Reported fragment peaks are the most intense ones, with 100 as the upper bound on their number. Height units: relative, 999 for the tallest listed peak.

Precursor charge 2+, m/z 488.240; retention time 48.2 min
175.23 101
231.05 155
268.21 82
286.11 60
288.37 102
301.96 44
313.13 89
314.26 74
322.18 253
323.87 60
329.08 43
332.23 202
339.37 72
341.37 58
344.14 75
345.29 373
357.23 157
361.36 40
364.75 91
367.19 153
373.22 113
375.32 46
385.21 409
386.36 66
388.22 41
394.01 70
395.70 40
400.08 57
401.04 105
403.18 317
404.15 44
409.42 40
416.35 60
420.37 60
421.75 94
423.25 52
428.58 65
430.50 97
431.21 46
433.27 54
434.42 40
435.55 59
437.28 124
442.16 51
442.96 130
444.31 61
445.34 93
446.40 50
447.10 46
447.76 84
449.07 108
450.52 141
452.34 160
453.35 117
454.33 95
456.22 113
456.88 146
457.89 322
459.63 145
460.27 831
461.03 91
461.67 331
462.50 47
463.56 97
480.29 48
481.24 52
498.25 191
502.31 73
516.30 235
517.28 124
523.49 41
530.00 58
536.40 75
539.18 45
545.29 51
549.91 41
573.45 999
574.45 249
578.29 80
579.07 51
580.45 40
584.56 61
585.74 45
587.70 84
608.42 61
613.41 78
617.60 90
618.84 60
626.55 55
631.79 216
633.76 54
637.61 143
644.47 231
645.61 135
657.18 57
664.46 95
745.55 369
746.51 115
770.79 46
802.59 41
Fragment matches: [(175.23, "y(1) +R"), (403.18, "y(3) +VE"), (460.27, "y(4) +G"), (745.55, "y(9)"), (231.05, "b(2) +MV"), (288.37, "b(3) +G"), (345.29, "b(4) +G"), (516.30, "b(7) +GGG"), (573.45, "b(8) +G"), (613.41, "y(7)-H2O"), (498.25, "b(7)-H2O"), (404.15, "y(3) M+1"), (746.51, "y(9) M+1")]
ID: MVGGGGGGVER
Match probability: 90%
Molecular formula: C38H66N14O14S | Backbone bonds with an ion: 6 of 10 | Protein: RING-type E3 ubiquitin transferase (LOC107050103, A0A8V0XAL1) | Protein positions: 1-11

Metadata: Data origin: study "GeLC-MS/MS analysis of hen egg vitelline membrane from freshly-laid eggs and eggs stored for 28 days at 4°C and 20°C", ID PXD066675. Sample: Gallus gallus. The sample: strain: Lohmann Tradition laying hens; material: egg vitelline membrane; time: 28 days storage; treatment: storage at 20 °C. Proteolysis was carried out with trypsin. Instrument = LTQ Orbitrap Velos. Fragments were measured at unit resolution, so match them within 0.5 m/z.